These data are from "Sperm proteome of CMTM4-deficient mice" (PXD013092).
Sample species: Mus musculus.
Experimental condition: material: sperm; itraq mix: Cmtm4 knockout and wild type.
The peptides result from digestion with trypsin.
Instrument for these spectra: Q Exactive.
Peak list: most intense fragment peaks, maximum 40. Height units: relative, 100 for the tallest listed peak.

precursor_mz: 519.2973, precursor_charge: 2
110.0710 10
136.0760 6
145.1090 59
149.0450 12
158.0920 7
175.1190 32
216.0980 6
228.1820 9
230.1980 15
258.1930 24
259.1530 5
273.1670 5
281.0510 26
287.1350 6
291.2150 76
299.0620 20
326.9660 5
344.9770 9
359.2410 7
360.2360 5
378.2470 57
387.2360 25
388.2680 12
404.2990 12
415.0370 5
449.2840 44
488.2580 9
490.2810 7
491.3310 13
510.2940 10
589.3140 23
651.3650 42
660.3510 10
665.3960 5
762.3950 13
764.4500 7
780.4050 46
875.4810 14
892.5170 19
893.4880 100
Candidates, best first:
1) [+144.1021]-LEMAASK[+144.1021] (confidence 95%)
Mods: an iTRAQ 4-plex tag on the N-terminus and an iTRAQ 4-plex tag on K7 | Formula: C39[13C]6H80N10[15N]2O13S | Calculated monoisotopic mass: 1036.5831 Da | Backbone bonds with an ion: 5 of 6 | Observed mass: 1036.580 Da | Residues the ladder does not order: M3-A4
Annotation: 145.1090 is cleaved tag | 230.1980 is a1 | 258.1930 is b1 | 291.2150 is y1 | 359.2410 is a2 | 360.2360 is y2-H2O | 378.2470 is y2 | 387.2360 is b2 | 449.2840 is y3 | 490.2810 is a3 | 510.2940 is parent-H2O^2 | 589.3140 is b4 | 651.3650 is y5 | 660.3510 is b5 | 762.3950 is y6-H2O | 780.4050 is y6